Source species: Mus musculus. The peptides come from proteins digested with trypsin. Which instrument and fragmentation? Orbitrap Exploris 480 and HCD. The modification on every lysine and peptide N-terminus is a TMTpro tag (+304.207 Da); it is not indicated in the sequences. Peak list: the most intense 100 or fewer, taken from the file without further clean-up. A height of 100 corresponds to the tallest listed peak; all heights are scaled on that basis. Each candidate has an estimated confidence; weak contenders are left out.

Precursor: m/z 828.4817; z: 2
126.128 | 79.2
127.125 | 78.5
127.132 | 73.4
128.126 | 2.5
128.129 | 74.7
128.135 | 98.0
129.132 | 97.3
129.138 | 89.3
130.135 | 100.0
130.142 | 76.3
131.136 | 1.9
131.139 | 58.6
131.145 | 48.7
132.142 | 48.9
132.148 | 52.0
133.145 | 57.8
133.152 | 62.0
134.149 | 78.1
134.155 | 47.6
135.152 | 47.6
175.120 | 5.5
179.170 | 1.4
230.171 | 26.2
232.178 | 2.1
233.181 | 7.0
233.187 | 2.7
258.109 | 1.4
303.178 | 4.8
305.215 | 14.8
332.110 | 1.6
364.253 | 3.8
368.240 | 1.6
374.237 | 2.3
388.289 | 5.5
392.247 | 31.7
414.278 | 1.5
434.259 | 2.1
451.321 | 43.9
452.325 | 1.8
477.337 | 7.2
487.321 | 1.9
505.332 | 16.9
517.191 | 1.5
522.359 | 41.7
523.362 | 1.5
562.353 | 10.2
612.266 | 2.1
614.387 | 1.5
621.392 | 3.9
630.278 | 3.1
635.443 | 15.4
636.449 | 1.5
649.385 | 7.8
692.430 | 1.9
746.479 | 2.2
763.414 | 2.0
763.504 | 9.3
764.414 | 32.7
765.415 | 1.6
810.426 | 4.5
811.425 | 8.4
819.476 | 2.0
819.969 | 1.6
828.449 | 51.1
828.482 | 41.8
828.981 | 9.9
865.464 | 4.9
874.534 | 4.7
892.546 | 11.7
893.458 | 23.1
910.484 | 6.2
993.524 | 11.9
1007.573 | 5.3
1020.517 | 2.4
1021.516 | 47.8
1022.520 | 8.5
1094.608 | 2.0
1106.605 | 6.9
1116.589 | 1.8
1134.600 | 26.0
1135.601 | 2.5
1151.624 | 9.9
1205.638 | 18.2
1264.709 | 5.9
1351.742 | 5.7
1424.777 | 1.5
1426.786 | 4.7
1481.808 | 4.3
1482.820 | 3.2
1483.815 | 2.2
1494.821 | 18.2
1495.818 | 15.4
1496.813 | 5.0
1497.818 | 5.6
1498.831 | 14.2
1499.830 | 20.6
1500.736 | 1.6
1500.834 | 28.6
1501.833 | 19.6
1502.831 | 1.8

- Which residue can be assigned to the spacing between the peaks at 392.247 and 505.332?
  Gap of 113.085 observed, consistent with residue mass 113.084 for leucine or isoleucine (L/I).

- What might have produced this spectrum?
  SLGSDEQIAK
Probability: 99%

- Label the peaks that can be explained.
  y1+ (451.321), y2+ (522.359), y3+ (635.443), y4+ (763.504), y5+ (892.546), y6+ (1007.573), y7+ (1094.608), y8+ (1151.624), y9+ (1264.709), b1+ (392.247), b2+ (505.332), b3+ (562.353), b4+ (649.385), b5+ (764.414), b6+ (893.458), b7+ (1021.516), b8+ (1134.600), b9+ (1205.638), y4-NH3+ (746.479), y5-H2O+ (874.534), b2-H2O+ (487.321), b8-H2O+ (1116.589), a1+ (364.253), a2+ (477.337), a4+ (621.392), a6+ (865.464), a7+ (993.524), a8+ (1106.605), p-H2O++ (819.476), p++ (828.482), internal-EQ (258.109), internal-SDE (332.110), whole tag (305.215), tag reporter (126.128), tag reporter (127.125), tag reporter (127.132), tag reporter (128.126), tag reporter (128.129), tag reporter (128.135), tag reporter (129.132), tag reporter (129.138), tag reporter (130.135), tag reporter (130.142), tag reporter (131.136), tag reporter (131.139), tag reporter (131.145), tag reporter (132.142), tag reporter (132.148), tag reporter (133.145), tag reporter (133.152), tag reporter (134.149), tag reporter (134.155), tag reporter (135.152), y1+ 13C (452.325), y2+ 13C (523.362), y3+ 13C (636.449), b5+ 13C (765.415), p++ 13C (828.981), b7+ 13C (1022.520), b8+ 13C (1135.601)

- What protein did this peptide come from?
  Peroxisomal acyl-coenzyme A oxidase 2 (Acox2, Q9QXD1), residues 128 to 137.

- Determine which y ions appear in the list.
  y1, y2, y3, y4, y5, y6, y7, y8 and y9.